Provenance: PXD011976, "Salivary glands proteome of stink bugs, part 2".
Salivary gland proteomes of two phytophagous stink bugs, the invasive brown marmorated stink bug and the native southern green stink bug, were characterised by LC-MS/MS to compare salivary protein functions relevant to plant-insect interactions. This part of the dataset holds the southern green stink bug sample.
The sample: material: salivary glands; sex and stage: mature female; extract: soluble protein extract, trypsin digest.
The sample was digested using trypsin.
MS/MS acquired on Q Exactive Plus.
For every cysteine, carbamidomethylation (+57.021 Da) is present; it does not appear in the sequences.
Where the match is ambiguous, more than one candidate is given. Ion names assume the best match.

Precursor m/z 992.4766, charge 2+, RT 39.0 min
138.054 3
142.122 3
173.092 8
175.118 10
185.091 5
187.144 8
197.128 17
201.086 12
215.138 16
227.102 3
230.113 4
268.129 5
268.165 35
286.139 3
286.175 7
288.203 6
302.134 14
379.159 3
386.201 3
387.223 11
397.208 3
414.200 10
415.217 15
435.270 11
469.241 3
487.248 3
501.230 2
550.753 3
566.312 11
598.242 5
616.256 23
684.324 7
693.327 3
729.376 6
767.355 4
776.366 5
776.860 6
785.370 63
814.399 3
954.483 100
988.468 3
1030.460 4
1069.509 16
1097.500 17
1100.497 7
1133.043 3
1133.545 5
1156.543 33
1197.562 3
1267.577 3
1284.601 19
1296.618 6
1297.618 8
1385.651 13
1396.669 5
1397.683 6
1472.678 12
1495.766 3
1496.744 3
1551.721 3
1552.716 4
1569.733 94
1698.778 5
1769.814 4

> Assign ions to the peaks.
175.118 [y1+ +R], 288.203 [y2+ +L], 435.270 [y3+ +F], 566.312 [y4+ +M], 729.376 [y5+ +Y], 954.483 [y7+ +PQ], 1069.509 [y8+ +D], 1156.543 [y9+ +S], 1284.601 [y10+ +Q], 1385.651 [y11+ +T], 693.327 [y11++], 1472.678 [y12+ +S], 1569.733 [y13+ +P], 785.370 [y13++], 1698.778 [y14+ +E], 1769.814 [y15+ +A], 215.138 [b2+ +IT], 286.175 [b3+ +A], 415.217 [b4+ +E], 1030.460 [b10+], 1267.577 [y10-NH3+], 684.324 [y11-H2O++], 1551.721 [y13-H2O+], 1552.716 [y13-NH3+], 776.366 [y13-H2O++], 776.860 [y13-NH3++], 197.128 [b2-H2O+], 268.165 [b3-H2O+], 397.208 [b4-H2O+], 187.144 [a2+], 387.223 [a4+], 173.092 [int(TA)], 185.091 [int(PS)], 201.086 [int(AE)], 227.102 [int(EP)], 230.113 [int(TQ)], 268.129 [int(PST-H2O)], 286.139 [int(PST)], 302.134 [int(TAE)], 414.200 [int(PSTQ)], 501.230 [int(PSTQS)], 616.256 [int(PSTQSD)]

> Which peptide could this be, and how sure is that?
ITAEPSTQSDPQYMFLR
Certainty: 99%

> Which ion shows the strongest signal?
m/z 954.483 is y7+: the last 7 residues (PQYMFLR), charge 1+.